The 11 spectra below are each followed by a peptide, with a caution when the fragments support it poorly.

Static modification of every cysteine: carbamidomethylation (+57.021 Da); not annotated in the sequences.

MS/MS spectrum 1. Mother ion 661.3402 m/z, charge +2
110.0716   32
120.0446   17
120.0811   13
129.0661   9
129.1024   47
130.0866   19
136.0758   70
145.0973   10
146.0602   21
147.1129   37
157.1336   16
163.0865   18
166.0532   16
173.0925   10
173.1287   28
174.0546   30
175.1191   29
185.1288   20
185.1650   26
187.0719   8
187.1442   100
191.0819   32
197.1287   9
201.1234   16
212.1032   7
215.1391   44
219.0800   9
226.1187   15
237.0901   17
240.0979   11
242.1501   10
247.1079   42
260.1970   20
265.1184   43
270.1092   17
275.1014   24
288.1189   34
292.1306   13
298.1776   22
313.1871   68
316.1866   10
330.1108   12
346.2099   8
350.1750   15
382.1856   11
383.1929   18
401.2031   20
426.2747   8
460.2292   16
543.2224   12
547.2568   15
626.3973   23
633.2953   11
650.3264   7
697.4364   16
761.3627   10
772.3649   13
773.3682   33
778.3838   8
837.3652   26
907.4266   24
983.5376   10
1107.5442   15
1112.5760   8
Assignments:
129.1024,y1-H2O
130.0866,y1-NH3
147.1129,y1
187.1442,a2
197.1287,b2-H2O
215.1391,b2
298.1776,b3-H2O
316.1866,b3
346.2099,y3
633.2953,y5-NH3
650.3264,y5
761.3627,y6-NH3
778.3838,y6
907.4266,y7
1107.5442,y9
Candidate peptides:
1. TLTVEQW(kyn)NAQK - fairly confident, 90%
Modified residues: oxidation to kynurenine on W7
Elemental formula: C57H92N16O20
Bonds covered: 7 of 10

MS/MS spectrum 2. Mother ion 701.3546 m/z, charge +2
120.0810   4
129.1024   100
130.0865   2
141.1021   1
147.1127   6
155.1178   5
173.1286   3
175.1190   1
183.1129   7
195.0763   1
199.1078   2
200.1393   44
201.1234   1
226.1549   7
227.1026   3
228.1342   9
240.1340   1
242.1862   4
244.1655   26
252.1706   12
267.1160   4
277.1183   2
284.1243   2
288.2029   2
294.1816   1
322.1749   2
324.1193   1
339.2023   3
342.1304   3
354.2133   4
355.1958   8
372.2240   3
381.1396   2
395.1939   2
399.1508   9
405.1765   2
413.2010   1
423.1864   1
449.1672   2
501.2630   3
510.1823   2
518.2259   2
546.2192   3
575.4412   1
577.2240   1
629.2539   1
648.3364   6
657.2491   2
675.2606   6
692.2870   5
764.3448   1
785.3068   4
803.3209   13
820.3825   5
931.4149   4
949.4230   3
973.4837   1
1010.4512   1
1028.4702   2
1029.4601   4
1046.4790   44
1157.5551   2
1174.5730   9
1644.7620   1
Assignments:
120.0810,imm(F)
129.1024,y1-H2O
130.0865,y1-NH3
147.1127,y1
199.1078,int PE-CO
200.1393,a2
226.1549,y2-H2O
227.1026,int PE
228.1342,b2
242.1862,int LK
244.1655,y2
277.1183,int FE
284.1243,int PEG
339.2023,b3-NH3
354.2133,y3-H2O
355.1958,y3-NH3
372.2240,y3
399.1508,int PEGD
405.1765,int FEQ
449.1672,int EGDF
501.2630,y4
546.2192,int PEGDF
648.3364,y5
675.2606,int PEGDFE
820.3825,y7
931.4149,y8-H2O
949.4230,y8
1028.4702,y9-H2O
1029.4601,y9-NH3
1046.4790,y9
1157.5551,y10-NH3
1174.5730,y10
Candidate peptides:
1. NLKPEGDFEQPK - confident, 99%
Modified residues: none
Elemental formula: C62H96N16O21
Bonds covered: 9 of 11

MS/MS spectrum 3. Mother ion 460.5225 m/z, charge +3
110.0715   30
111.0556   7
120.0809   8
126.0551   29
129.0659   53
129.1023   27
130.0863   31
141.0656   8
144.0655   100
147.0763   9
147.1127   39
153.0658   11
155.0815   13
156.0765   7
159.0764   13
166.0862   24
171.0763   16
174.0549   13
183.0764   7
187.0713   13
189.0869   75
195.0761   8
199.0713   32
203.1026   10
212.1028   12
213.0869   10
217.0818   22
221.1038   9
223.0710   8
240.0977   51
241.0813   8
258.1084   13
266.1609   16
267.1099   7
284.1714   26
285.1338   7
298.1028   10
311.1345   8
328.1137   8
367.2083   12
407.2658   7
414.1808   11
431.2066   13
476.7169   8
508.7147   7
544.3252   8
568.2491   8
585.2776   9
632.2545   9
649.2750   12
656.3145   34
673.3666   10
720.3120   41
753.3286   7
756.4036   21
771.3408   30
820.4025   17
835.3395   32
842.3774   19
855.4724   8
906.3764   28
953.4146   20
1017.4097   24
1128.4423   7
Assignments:
110.0715,imm(H)
129.1023,y1-H2O
130.0863,y1-NH3
147.1127,y1
189.0869,a2
199.0713,b2-H2O
217.0818,b2
258.1084,int ADA
266.1609,y2-H2O
284.1714,y2
328.1137,b3-H2O
367.2083,y3-CH4SO
414.1808,y3-NH3
431.2066,y3
508.7147,y8-H2O(2+)
585.2776,y4-CH4SO
632.2545,y4-NH3
649.2750,y4
656.3145,y5-CH4SO
720.3120,y5
771.3408,y6-CH4SO
835.3395,y6
842.3774,y7-CH4SO
906.3764,y7
1017.4097,y8-NH3
Candidate peptides:
1. DTEQADAW(diox)M(ox)HK - fairly confident, 90%
Modified residues: dioxidation on W8 and oxidation on M9
Elemental formula: C56H82N16O23S
Bonds covered: 8 of 10

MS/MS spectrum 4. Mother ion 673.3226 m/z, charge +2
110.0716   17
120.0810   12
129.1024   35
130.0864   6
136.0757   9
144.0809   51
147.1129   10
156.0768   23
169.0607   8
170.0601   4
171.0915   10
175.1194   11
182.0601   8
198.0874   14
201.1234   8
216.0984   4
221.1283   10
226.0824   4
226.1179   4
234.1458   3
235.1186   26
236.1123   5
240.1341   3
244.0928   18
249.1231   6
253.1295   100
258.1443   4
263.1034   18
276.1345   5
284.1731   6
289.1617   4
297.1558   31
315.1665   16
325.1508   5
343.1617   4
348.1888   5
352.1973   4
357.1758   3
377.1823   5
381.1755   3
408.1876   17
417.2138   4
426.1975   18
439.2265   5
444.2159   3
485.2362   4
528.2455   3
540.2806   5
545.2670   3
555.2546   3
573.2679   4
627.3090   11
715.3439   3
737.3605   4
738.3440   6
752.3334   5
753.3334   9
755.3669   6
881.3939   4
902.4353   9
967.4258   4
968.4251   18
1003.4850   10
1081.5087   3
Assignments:
110.0716,imm(H)
120.0810,imm(F)
156.0768,y1
169.0607,b2-H2O
201.1234,int VT
216.0984,a3
221.1283,int TF-CO
226.0824,b3-H2O
235.1186,y2-H2O
240.1341,int GVT-H2O
244.0928,b3
249.1231,int TF
253.1295,y2
258.1443,int GVT
276.1345,int FQ
315.1665,a4
325.1508,b4-H2O
343.1617,b4
348.1888,int VTF
352.1973,y3
377.1823,int TFQ
426.1975,b5-H2O
439.2265,y4
540.2806,y5
573.2679,b6-H2O
627.3090,y6
737.3605,y7-H2O
738.3440,y7-NH3
755.3669,y7
902.4353,y8
1003.4850,y9
Candidate peptides:
1. EGGVTFQSTSVPH - confident, 99%
Modified residues: none
Elemental formula: C58H88N16O21
Bonds covered: 10 of 12

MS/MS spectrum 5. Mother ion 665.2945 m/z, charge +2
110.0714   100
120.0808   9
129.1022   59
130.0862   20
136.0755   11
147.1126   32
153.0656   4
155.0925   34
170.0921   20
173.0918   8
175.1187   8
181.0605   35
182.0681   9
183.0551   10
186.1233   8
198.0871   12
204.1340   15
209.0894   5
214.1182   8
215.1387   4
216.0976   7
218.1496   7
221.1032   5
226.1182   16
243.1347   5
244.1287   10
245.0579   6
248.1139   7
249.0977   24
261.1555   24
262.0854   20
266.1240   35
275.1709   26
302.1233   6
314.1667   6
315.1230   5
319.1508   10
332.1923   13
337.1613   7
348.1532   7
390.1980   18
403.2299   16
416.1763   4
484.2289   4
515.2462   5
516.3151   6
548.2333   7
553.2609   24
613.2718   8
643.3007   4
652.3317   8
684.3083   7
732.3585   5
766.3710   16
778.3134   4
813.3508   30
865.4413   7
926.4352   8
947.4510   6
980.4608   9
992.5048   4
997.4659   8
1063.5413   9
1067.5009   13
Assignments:
129.1022,y1-H2O
130.0862,y1-NH3
136.0755,imm(Y)
147.1126,y1
186.1233,y2-H2O
198.0871,b2-CH4SO
204.1340,y2
245.0579,b2-NH3
262.0854,b2
275.1709,y3
390.1980,y4
416.1763,int SDVN
553.2609,y5
652.3317,y6
766.3710,y7
865.4413,y8
980.4608,y9
1067.5009,y10
Candidate peptides:
1. NM(ox)SDVNVYDAGK at M+1 - confident, 99%
Modified residues: oxidation on M2
Elemental formula: C54H85N15O22S
Bonds covered: 10 of 11

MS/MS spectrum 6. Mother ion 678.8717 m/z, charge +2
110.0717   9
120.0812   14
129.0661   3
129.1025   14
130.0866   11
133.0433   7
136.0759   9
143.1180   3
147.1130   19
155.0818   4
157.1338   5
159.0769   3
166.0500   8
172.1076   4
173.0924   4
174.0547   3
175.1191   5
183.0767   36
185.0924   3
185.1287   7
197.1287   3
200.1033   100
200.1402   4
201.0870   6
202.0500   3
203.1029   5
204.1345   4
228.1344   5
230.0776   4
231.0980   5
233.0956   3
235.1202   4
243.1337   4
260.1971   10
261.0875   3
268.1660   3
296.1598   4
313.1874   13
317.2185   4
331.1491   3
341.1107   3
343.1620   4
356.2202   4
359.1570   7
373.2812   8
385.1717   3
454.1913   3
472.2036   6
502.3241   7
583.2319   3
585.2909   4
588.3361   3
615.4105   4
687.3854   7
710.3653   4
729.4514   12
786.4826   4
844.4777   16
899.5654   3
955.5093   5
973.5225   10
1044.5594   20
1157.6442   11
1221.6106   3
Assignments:
129.1025,y1-H2O
130.0866,y1-NH3
147.1130,y1
157.1338,int IA-CO
172.1076,a2
173.0924,int AE-CO
183.0767,b2-NH3
185.1287,int IA
200.1033,b2
200.1402,int NL-CO
201.0870,int AE
228.1344,int NL
230.0776,int N(deam)N
243.1337,int LE
260.1971,y2
296.1598,b3-NH3
313.1874,b3
343.1620,int N(deam)NL
356.2202,y6-H2O(2+)
373.2812,y3
472.2036,int EN(deam)NL
502.3241,y4
615.4105,y5
729.4514,y6
844.4777,y7
955.5093,y8-H2O
973.5225,y8
1044.5594,y9
1157.6442,y10
Candidate peptides:
1. AQIAEN(deam)NLELLK - fairly confident, 95%
Modified residues: deamidation on N6
Elemental formula: C59H101N15O21
Bonds covered: 10 of 11

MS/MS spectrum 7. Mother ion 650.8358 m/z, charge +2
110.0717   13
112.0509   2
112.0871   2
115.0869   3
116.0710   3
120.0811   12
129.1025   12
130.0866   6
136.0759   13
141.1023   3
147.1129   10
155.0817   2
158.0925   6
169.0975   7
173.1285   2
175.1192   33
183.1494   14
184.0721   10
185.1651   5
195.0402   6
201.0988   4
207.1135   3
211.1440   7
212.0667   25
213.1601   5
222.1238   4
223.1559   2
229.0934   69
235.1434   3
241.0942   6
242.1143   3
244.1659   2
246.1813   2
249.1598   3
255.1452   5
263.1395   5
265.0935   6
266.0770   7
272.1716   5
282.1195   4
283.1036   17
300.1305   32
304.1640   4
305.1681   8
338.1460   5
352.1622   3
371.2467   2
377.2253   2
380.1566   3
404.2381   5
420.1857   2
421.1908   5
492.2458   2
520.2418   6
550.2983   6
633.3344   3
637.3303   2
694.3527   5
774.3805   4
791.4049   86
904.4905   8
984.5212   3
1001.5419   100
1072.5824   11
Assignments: none
Candidate peptides: unassigned

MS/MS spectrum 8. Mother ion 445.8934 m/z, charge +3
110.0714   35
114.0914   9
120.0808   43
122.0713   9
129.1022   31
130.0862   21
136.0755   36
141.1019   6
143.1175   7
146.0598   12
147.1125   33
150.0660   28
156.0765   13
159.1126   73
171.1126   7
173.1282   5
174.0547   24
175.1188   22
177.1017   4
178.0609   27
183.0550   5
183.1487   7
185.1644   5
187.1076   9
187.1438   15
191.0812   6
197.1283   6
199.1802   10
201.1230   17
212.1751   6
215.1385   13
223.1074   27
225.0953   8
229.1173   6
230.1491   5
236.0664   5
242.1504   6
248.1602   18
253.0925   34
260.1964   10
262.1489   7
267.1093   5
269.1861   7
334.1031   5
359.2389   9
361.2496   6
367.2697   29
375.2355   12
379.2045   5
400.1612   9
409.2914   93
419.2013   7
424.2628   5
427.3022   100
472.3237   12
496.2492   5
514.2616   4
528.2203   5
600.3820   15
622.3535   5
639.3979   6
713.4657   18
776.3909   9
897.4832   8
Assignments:
110.0714,imm(H)
120.0808,imm(F)
129.1022,y1-H2O
130.0862,y1-NH3
147.1125,y1
159.1126,a2
187.1076,b2
230.1491,y2-H2O
248.1602,y2
400.1612,int DHF
528.2203,int DHFQ
622.3535,y5
897.4832,y7
Candidate peptides:
1. SVDHFQAW(kyn)LTK - leaning, 75%

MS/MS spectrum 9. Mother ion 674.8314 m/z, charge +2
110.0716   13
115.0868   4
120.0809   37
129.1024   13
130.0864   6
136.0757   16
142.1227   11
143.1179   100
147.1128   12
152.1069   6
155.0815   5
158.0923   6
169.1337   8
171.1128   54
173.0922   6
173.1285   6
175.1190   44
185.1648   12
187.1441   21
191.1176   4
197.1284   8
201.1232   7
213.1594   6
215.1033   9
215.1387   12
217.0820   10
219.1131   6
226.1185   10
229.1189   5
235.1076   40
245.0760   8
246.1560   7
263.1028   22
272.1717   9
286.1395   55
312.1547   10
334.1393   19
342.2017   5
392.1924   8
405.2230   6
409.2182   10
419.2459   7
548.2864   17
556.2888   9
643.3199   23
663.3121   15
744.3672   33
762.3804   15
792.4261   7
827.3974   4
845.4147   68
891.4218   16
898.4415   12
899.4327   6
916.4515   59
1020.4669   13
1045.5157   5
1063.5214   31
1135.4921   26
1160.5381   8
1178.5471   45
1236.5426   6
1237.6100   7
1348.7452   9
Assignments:
120.0809,imm(F)
136.0757,imm(Y)
143.1179,a2
155.0815,int AT-H2O
158.0923,y1-NH3
171.1128,b2
173.0922,int AT
175.1190,y1
191.1176,int FA-CO
215.1033,int VD
219.1131,int FA
235.1076,int SF
246.1560,y2
263.1028,int DF
286.1395,b3
334.1393,int DFA
392.1924,y3-NH3
409.2182,y3
556.2888,y4
643.3199,y5
744.3672,y6
827.3974,y7-H2O
845.4147,y7
898.4415,y8-H2O
899.4327,y8-NH3
916.4515,y8
1045.5157,y9-H2O
1063.5214,y9
1160.5381,y10-H2O
1178.5471,y10
Candidate peptides:
1. AVDFATTSFYAR - confident, 99%
Modified residues: none
Elemental formula: C62H89N15O19
Bonds covered: 10 of 11

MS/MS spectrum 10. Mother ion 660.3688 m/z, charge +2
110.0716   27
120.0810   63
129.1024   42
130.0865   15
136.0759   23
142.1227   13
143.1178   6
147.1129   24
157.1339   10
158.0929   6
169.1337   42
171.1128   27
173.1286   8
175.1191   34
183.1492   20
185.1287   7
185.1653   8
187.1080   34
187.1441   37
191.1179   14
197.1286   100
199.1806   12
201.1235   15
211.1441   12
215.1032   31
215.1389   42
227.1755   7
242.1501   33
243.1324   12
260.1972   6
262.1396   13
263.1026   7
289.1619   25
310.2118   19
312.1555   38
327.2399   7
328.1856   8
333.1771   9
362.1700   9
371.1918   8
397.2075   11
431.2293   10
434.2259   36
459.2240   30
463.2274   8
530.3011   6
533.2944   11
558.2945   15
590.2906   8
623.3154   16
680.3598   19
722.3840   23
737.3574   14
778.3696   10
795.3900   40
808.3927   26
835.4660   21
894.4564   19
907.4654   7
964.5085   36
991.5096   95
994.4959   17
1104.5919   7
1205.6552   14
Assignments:
120.0810,imm(F)
143.1178,a2
158.0929,y1-NH3
171.1128,b2
175.1191,y1
242.1501,b3
371.1918,int GAIE
459.2240,y4-NH3
530.3011,y9-H2O(2+)
623.3154,y5
722.3840,y6
835.4660,y7
964.5085,y8
1205.6552,y11
Candidate peptides:
1. IGAIEIVFATER at M+1 - fairly confident, 90%
Modified residues: none
Elemental formula: C60H99N15O18
Bonds covered: 8 of 11

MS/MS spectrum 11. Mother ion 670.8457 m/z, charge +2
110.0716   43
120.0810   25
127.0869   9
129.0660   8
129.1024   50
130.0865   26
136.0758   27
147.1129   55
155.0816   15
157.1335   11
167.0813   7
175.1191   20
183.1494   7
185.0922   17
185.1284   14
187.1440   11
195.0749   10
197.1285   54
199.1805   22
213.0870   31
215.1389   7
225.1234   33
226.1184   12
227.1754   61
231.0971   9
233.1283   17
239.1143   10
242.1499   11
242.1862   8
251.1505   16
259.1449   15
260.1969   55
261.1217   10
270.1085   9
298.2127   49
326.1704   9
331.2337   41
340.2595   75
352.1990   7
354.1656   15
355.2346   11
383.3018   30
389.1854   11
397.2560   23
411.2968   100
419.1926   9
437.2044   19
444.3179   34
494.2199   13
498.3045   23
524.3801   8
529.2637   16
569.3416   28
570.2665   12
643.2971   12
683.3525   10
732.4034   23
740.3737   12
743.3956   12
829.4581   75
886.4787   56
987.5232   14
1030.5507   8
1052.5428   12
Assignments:
110.0716,imm(H)
129.1024,y1-H2O
130.0865,y1-NH3
136.0758,imm(Y)
147.1129,y1
197.1285,a2
225.1234,b2
242.1862,y2-H2O
260.1969,y2
326.1704,a3
352.1990,int THL
354.1656,b3
389.1854,int GPYA
397.2560,y3
419.1926,int TGPY
437.2044,b4-H2O
494.2199,b5-H2O
498.3045,y4
569.3416,y5
570.2665,int PYATH
683.3525,int PYATHL
732.4034,y6
829.4581,y7
886.4787,y8
987.5232,y9
Candidate peptides:
1. E(-h2o)LETGPYATHLK - tentative, 50%
2. ELE(-h2o)TGPYATHLK - doubtful, 35%

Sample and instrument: The study covers Spodoptera frugiperda and Trichoplusia ni. Digest: trypsin. Processing: isotope clusters collapsed and converted to charge 1; other peaks left as measured.